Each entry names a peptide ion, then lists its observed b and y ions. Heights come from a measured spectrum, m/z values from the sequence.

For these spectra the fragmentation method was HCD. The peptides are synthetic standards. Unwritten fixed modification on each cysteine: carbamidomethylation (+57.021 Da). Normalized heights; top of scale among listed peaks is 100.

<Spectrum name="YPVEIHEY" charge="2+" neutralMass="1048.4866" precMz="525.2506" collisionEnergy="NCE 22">
<mz_array>443.719 261.123 789.378 690.309 434.714 886.430 448.183 739.377 182.081 561.267 311.124 360.192 489.234 395.193 370.192 602.318 868.420</mz_array>
<intensity_array>100 51 43 28 25 19 17 17 16 16 14 13 10 6 5 4 2</intensity_array>
<ion>"y7 2+" "b2" "y6" "y5" "b7 2+" "y7" "y3" "b6" "y1" "y4" "y2" "b3" "b4" "y6 2+" "b6 2+" "b5" "b7"</ion>
</Spectrum>

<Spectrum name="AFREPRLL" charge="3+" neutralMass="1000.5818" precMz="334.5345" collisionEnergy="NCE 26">
<mz_array>465.780 392.245 498.340 379.209 132.102 401.287 627.382 249.674 375.214 504.257 435.751</mz_array>
<intensity_array>100 22 19 17 3 3 3 2 2 2 1</intensity_array>
<ion>"y7 2+" "y6 2+" "y4" "b6 2+" "y1" "y3" "y5" "y4 2+" "b3" "b4" "b7 2+"</ion>
</Spectrum>

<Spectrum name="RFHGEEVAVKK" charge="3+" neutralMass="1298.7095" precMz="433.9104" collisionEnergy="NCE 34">
<mz_array>378.675 147.113 756.342 221.121 314.154 926.448 428.209 275.208 445.313 441.236 463.728 304.177 249.632 627.300 1025.516 544.382 374.276 498.257 673.424 855.411 859.488</mz_array>
<intensity_array>100 54 50 47 47 45 42 31 31 23 23 21 19 19 17 15 13 13 13 12 3</intensity_array>
<ion>"b6 2+" "y1" "b6" "b3 2+" "b5 2+" "b8" "b7 2+" "y2" "y4" "b3" "b8 2+" "b2" "b4 2+" "b5" "b9" "y5" "y3" "b4" "y6" "b7" "y8"</ion>
</Spectrum>

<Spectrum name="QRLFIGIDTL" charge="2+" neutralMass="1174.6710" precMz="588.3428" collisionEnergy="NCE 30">
<mz_array>943.536 828.509 715.425 233.150 658.404 545.319 132.102 472.272 522.795 1044.584 348.177 358.216 285.167 414.758 398.251 518.282</mz_array>
<intensity_array>100 84 75 65 64 27 21 20 20 16 12 12 7 6 5 2</intensity_array>
<ion>"b8" "b7" "b6" "y2" "b5" "b4" "y1" "b8 2+" "b9 2+" "b9" "y3" "b6 2+" "b2" "b7 2+" "b3" "y5"</ion>
</Spectrum>

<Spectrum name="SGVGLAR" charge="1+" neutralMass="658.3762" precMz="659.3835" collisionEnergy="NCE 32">
<mz_array>175.119 301.151 414.235 485.272 246.156 244.129 416.262 515.330 359.240</mz_array>
<intensity_array>100 54 30 14 8 6 4 4 3</intensity_array>
<ion>"y1" "b4" "b5" "b6" "y2" "b3" "y4" "y5" "y3"</ion>
</Spectrum>